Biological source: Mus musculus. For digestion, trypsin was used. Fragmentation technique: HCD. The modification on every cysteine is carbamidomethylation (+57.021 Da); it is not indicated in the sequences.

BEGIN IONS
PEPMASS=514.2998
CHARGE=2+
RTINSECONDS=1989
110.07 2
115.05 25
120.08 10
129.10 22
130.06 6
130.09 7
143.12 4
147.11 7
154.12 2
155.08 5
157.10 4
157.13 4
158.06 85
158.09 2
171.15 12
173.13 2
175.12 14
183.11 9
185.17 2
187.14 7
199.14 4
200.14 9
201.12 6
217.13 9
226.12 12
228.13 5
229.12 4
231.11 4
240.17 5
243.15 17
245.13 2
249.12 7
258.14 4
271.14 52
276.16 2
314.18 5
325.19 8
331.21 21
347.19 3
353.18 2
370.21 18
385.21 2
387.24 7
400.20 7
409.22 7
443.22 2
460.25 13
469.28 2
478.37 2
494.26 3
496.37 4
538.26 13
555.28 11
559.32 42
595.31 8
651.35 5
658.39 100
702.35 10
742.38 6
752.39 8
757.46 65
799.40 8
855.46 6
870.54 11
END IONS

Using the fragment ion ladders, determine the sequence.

From precursor m/z 514.2998 and charge 2+, the neutral mass comes to 1026.585 Da.

The y ions, taken from the C-terminus, build up from water plus a proton (19.018):
y1 175.12: +156.10 = R
y(n) 331.21: +156.09 = a gap that may be R, or G + V (this step gives no order)
y(n) 460.25: +129.04 = E
y(n) 559.32: +99.07 = V
y(n) 658.39: +99.07 = V
y(n) 757.46: +99.07 = V
y(n) 870.54: +113.08 = L/I
MH+ - last y ion: 157.05 = N with the terminal +43.01

b ladder, starting at 1.007 for a proton, read from the N-terminus:
b1 158.06: +157.05 = N with the terminal +43.01
b2 271.14: +113.08 = L/I
b3 370.21: +99.07 = V
b4 469.28: +99.07 = V

That gives [+43.0058]-NLVVVE[156.09 Da]R; these steps do not settle the rest. Leu and Ile weigh the same, so both are written L.

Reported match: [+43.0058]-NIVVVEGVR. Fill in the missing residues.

156.09 = GV (calculated 156.090)
Its calculated mass is 1026.582 Da, and the precursor gives 1026.585.

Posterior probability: 90%
Fragment assignments: {"658.39": "y6", "158.06": "b1", "757.46": "y7", "271.14": "b2", "559.32": "y5", "129.10": "internal GV-CO", "331.21": "y3", "370.21": "b3", "243.15": "a2", "175.12": "y1", "460.25": "y4", "171.15": "internal VV-CO", "870.54": "y8", "201.12": "internal VE-CO", "130.06": "a1", "314.18": "y3-NH3", "199.14": "internal VV", "157.10": "internal GV", "229.12": "internal VE", "158.09": "y1-NH3", "443.22": "y4-NH3", "385.21": "internal VVEG", "353.18": "b3-NH3", "469.28": "b4"}